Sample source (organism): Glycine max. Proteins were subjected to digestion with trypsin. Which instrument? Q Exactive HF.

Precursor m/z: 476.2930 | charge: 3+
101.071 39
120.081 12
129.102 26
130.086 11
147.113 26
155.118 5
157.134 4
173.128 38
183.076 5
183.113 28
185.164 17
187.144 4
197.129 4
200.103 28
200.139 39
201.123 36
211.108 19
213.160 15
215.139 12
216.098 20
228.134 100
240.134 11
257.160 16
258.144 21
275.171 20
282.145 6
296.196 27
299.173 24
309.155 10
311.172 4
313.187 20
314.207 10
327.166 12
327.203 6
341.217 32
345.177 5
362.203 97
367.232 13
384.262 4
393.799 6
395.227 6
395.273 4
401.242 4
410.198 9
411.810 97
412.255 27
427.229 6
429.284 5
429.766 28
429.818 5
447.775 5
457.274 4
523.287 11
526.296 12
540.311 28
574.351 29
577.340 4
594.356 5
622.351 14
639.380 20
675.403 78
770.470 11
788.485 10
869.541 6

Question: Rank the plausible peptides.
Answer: {"LNIAQVLTVISQK": "99%"}

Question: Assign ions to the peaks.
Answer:
101.071 imm. Q
129.102 y1-H2O
130.086 y1-NH3
147.113 y1
173.128 int(TV-CO)
183.113 int(TV-H2O)
185.164 int(VL-CO)
187.144 int(LT-CO)
197.129 int(LT-H2O)
200.103 int(AQ)
200.139 a2
201.123 int(TV)
211.108 b2-NH3
213.160 int(VL)
215.139 int(LT)
216.098 int(SQ)
228.134 b2
257.160 y2-H2O
258.144 y2-NH3
275.171 y2
296.196 int(VLT-H2O)
299.173 int(NIA)
313.187 int(IAQ)
314.207 int(VLT)
341.217 b3
345.177 y3-NH3
362.203 y3
384.262 a4
395.227 b4-NH3
412.255 b4
427.229 int(NIAQ)
457.274 y4-H2O
523.287 b5-NH3
540.311 b5
574.351 y5
622.351 b6-NH3
639.380 b6
675.403 y6
770.470 y7-H2O
788.485 y7
869.541 y8-H2O

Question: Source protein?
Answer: 60S ribosomal protein L35 (LOC100305671, C6SW56), residues 52 to 64.

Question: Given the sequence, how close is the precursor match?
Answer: With a calculated m/z of 476.2924, the error comes to +1.2 ppm.

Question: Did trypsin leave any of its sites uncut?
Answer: Zero.